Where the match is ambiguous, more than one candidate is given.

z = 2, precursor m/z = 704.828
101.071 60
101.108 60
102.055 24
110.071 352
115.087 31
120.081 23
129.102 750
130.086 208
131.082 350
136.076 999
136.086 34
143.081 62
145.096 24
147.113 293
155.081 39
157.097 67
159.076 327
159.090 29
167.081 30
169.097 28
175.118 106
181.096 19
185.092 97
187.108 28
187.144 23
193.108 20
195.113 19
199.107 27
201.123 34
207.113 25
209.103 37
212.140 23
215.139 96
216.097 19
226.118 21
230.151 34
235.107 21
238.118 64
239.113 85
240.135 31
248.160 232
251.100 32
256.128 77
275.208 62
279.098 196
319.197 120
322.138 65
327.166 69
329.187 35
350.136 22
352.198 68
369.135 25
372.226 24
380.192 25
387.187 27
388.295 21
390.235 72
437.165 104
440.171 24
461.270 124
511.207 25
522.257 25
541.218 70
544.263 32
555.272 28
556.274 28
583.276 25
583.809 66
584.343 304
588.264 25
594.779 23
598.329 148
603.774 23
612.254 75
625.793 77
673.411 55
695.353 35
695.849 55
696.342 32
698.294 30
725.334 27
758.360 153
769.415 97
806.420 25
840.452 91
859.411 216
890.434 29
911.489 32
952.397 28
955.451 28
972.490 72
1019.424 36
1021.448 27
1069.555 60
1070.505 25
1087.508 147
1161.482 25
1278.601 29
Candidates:
#1 SAYDLTC(+57.02)HAAATK (99%)
PTMs: carbamidomethylation on C7
Formula: C59H93N17O21S
Monoisotopic mass: 1407.6453 Da
Intensity explained: 67%
Organism: Phaeocystis antarctica
Neutral mass: 1407.641 Da
Residues the ladder does not order: S1-A2
Fragment assignments: 147.113 y1+ | 248.160 y2+ | 319.197 y3+ | 390.235 y4+ | 461.270 y5+ | 598.329 y6+ | 758.360 y7+ | 859.411 y8+ | 972.490 y9+ | 1087.508 y10+ | 544.263 y10++ | 625.793 y11++ | 159.076 b2+ | 322.138 b3+ | 437.165 b4+ | 1019.424 b9+ | 129.102 y1-H2O+ | 130.086 y1-NH3+ | 230.151 y2-H2O+ | 372.226 y4-H2O+ | 131.082 a2+ | 115.087 internal AA-CO | 143.081 internal AA | 187.144 internal LT-CO | 207.113 internal AY-CO | 209.103 internal HA | 215.139 internal LT | 235.107 internal AY | 251.100 internal YD-CO | 279.098 internal YD | 350.136 internal AYD | 369.135 internal C(+57.02)HA | 440.171 internal C(+57.02)HAA | 101.108 immonium K | 110.071 immonium H | 136.076 immonium Y

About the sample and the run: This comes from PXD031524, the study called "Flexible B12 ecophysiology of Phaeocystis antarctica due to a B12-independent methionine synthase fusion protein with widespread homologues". The biological material was derived from Phaeocystis antarctica. Cleavage enzyme: trypsin. The instrument was Q Exactive.